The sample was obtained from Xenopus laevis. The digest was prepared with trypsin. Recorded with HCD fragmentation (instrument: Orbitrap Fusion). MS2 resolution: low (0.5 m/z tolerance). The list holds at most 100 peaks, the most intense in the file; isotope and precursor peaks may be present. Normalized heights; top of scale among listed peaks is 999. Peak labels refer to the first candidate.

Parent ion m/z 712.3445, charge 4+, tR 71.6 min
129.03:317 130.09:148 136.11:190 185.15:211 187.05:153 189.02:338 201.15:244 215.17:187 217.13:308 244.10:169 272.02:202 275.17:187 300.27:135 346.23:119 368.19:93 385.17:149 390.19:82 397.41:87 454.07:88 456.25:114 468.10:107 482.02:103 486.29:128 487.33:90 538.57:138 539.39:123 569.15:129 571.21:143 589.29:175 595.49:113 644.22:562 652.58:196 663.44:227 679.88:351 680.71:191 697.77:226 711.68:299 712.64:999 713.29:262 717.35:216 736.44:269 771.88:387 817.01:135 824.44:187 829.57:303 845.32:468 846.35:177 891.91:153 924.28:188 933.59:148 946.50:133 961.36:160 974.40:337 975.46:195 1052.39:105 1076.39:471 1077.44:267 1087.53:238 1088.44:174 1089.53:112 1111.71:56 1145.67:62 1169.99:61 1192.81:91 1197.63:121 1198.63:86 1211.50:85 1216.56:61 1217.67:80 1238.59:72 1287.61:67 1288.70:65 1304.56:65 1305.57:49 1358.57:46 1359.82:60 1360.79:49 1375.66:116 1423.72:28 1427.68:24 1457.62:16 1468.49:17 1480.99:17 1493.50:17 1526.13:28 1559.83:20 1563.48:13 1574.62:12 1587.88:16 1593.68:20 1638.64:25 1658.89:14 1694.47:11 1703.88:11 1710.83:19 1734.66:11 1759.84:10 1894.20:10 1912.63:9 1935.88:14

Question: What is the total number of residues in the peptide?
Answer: 28 amino acid residues.

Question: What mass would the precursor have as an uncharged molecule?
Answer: The calculation (m/z − 1.00728) × 4 returns 2845.349 Da.

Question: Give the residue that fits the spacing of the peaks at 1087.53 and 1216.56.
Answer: The observed gap, 129.03, agrees with the residue mass of glutamate (E), 129.04.

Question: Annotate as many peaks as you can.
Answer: 275.17 (y2), 390.19 (y3), 589.29 (y5), 717.35 (y7), 845.32 (y9), 974.40 (y10), 1087.53 (y11), 1216.56 (y12), 1287.61 (y13), 1358.57 (y14), 679.88 (y14++), 736.44 (y15++), 771.88 (y16++), 829.57 (y17++), 217.13 (b2), 346.23 (b3), 961.36 (b9), 1076.39 (b10), 538.57 (b10++), 595.49 (b11++), 1304.56 (b12), 1375.66 (b13), 1559.83 (b15), 1759.84 (b17), 129.03 (y1-H2O), 571.21 (y5-H2O), 189.02 (a2), 846.35 (y9 13C), 975.46 (y10 13C), 1077.44 (b10 13C), 1088.44 (y11 13C), 1288.70 (y13 13C), 1305.57 (b12 13C)

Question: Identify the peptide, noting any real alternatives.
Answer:
* SEESAKDDVDLDALAAEIEGAGAAKDQK [99%]

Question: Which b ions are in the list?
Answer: b2, b3, b9, b10, b11, b12, b13, b15 and b17.